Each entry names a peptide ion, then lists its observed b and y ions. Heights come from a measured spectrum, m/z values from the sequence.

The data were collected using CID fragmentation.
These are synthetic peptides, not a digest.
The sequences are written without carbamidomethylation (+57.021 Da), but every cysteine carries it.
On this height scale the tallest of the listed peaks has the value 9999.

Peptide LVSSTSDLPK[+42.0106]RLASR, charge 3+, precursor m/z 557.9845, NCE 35
{"mz": 213.160, "i": 700} "b2+"
{"mz": 435.269, "i": 100} "y7++"
{"mz": 491.811, "i": 300} "y8++"
{"mz": 549.325, "i": 100} "y9++"
{"mz": 592.841, "i": 400} "y10++"
{"mz": 643.365, "i": 300} "y11++"
{"mz": 686.881, "i": 400} "y12++"
{"mz": 730.397, "i": 9999} "y13++"
{"mz": 779.931, "i": 200} "y14++"

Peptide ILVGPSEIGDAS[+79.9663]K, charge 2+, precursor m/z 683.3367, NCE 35
{"mz": 227.175, "i": 2700} "b2+"
{"mz": 314.111, "i": 300} "y2+"
{"mz": 326.244, "i": 1700} "b3+"
{"mz": 335.644, "i": 200} "y6++"
{"mz": 383.265, "i": 1100} "b4+"
{"mz": 385.148, "i": 600} "y3+"
{"mz": 400.165, "i": 600} "y7++"
{"mz": 443.681, "i": 1100} "y8++"
{"mz": 480.318, "i": 800} "b5+"
{"mz": 492.208, "i": 800} "y9++"
{"mz": 500.175, "i": 300} "y4+"
{"mz": 520.718, "i": 600} "y10++"
{"mz": 557.197, "i": 1300} "y5+"
{"mz": 567.350, "i": 600} "b6+"
{"mz": 570.253, "i": 9999} "y11++"
{"mz": 626.795, "i": 2800} "y12++"
{"mz": 670.281, "i": 1200} "y6+"
{"mz": 696.393, "i": 600} "b7+"
{"mz": 799.323, "i": 500} "y7+"
{"mz": 809.477, "i": 1100} "b8+"
{"mz": 866.498, "i": 200} "b9+"
{"mz": 886.355, "i": 700} "y8+"
{"mz": 981.525, "i": 600} "b10+"
{"mz": 983.408, "i": 3100} "y9+"
{"mz": 1040.430, "i": 5497} "y10+"
{"mz": 1052.562, "i": 200} "b11+"
{"mz": 1139.498, "i": 3899} "y11+"
{"mz": 1219.561, "i": 600} "b12+"

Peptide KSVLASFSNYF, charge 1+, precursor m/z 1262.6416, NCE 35
{"mz": 428.287, "i": 100} "b4+"
{"mz": 499.324, "i": 900} "b5+"
{"mz": 586.356, "i": 700} "b6+"
{"mz": 677.293, "i": 100} "y5+"
{"mz": 733.424, "i": 1800} "b7+"
{"mz": 764.325, "i": 200} "y6+"
{"mz": 820.456, "i": 1300} "b8+"
{"mz": 835.362, "i": 400} "y7+"
{"mz": 934.499, "i": 2400} "b9+"
{"mz": 948.446, "i": 500} "y8+"
{"mz": 1047.515, "i": 200} "y9+"
{"mz": 1097.563, "i": 9999} "b10+"
{"mz": 1134.547, "i": 200} "y10+"

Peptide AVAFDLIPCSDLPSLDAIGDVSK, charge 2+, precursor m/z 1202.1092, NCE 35
{"mz": 504.245, "i": 100} "b5+"
{"mz": 505.262, "i": 100} "y5+"
{"mz": 617.329, "i": 400} "b6+"
{"mz": 618.346, "i": 200} "y6+"
{"mz": 689.383, "i": 300} "y7+"
{"mz": 730.413, "i": 2400} "b7+"
{"mz": 804.410, "i": 400} "y8+"
{"mz": 837.406, "i": 300} "y16++"
{"mz": 893.948, "i": 300} "y17++"
{"mz": 1008.004, "i": 100} "y19++"
{"mz": 1081.538, "i": 100} "y20++"
{"mz": 1101.579, "i": 1300} "y11+"
{"mz": 1189.556, "i": 200} "b11+"
{"mz": 1214.663, "i": 300} "y12+"
{"mz": 1302.640, "i": 700} "b12+"
{"mz": 1416.722, "i": 300} "y14+"
{"mz": 1576.752, "i": 200} "y15+"
{"mz": 1599.809, "i": 200} "b15+"
{"mz": 1673.805, "i": 9999} "y16+"
{"mz": 1714.836, "i": 200} "b16+"
{"mz": 1786.889, "i": 300} "y17+"
{"mz": 1898.957, "i": 400} "b18+"
{"mz": 1899.973, "i": 100} "y18+"

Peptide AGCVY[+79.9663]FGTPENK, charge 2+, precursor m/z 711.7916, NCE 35
{"mz": 261.156, "i": 900} "y2+"
{"mz": 289.096, "i": 1700} "b3+"
{"mz": 388.165, "i": 900} "b4+"
{"mz": 390.198, "i": 200} "y3+"
{"mz": 487.251, "i": 9999} "y4+"
{"mz": 588.299, "i": 2199} "y5+"
{"mz": 631.195, "i": 3601} "b5+"
{"mz": 645.320, "i": 3701} "y6+"
{"mz": 647.762, "i": 4099} "y10++"
{"mz": 676.273, "i": 400} "y11++"
{"mz": 778.263, "i": 2500} "b6+"
{"mz": 792.389, "i": 6298} "y7+"
{"mz": 835.284, "i": 1700} "b7+"
{"mz": 936.332, "i": 6601} "b8+"
{"mz": 1033.385, "i": 100} "b9+"
{"mz": 1035.418, "i": 8500} "y8+"
{"mz": 1134.487, "i": 3000} "y9+"
{"mz": 1162.427, "i": 600} "b10+"
{"mz": 1276.470, "i": 400} "b11+"

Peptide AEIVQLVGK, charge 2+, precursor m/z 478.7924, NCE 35
{"mz": 147.113, "i": 100} "y1+"
{"mz": 201.087, "i": 5297} "b2+"
{"mz": 204.134, "i": 3501} "y2+"
{"mz": 303.203, "i": 1200} "y3+"
{"mz": 314.171, "i": 3300} "b3+"
{"mz": 378.753, "i": 1899} "y7++"
{"mz": 413.239, "i": 2300} "b4+"
{"mz": 416.287, "i": 1500} "y4+"
{"mz": 541.298, "i": 900} "b5+"
{"mz": 544.345, "i": 3300} "y5+"
{"mz": 643.414, "i": 7001} "y6+"
{"mz": 654.382, "i": 1100} "b6+"
{"mz": 753.451, "i": 4899} "b7+"
{"mz": 756.498, "i": 9999} "y7+"
{"mz": 810.472, "i": 500} "b8+"

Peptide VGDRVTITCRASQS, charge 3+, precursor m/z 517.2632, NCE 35
{"mz": 234.108, "i": 400} "y2+"
{"mz": 274.643, "i": 200} "y5++"
{"mz": 314.674, "i": 200} "b6++"
{"mz": 321.140, "i": 300} "y3+"
{"mz": 354.658, "i": 100} "y6++"
{"mz": 371.216, "i": 800} "b7++"
{"mz": 392.178, "i": 300} "y4+"
{"mz": 405.182, "i": 1100} "y7++"
{"mz": 421.740, "i": 700} "b8++"
{"mz": 428.225, "i": 200} "b4+"
{"mz": 461.724, "i": 300} "y8++"
{"mz": 501.755, "i": 800} "b9++"
{"mz": 527.294, "i": 200} "b5+"
{"mz": 548.279, "i": 200} "y5+"
{"mz": 579.806, "i": 1500} "b10++"
{"mz": 615.325, "i": 1800} "b11++"
{"mz": 628.341, "i": 700} "b6+"
{"mz": 658.841, "i": 3200} "b12++"
{"mz": 697.346, "i": 400} "y12++"
{"mz": 708.309, "i": 1000} "y6+"
{"mz": 722.870, "i": 9999} "b13++"
{"mz": 725.857, "i": 400} "y13++"
{"mz": 741.425, "i": 1100} "b7+"
{"mz": 809.357, "i": 800} "y7+"
{"mz": 842.473, "i": 200} "b8+"

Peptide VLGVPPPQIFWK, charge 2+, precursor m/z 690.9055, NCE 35
{"mz": 213.160, "i": 400} "b2+"
{"mz": 270.181, "i": 1000} "b3+"
{"mz": 369.250, "i": 2700} "b4+"
{"mz": 506.784, "i": 3200} "y8++"
{"mz": 915.509, "i": 200} "y7+"
{"mz": 1012.561, "i": 9999} "y8+"
{"mz": 1168.651, "i": 200} "y10+"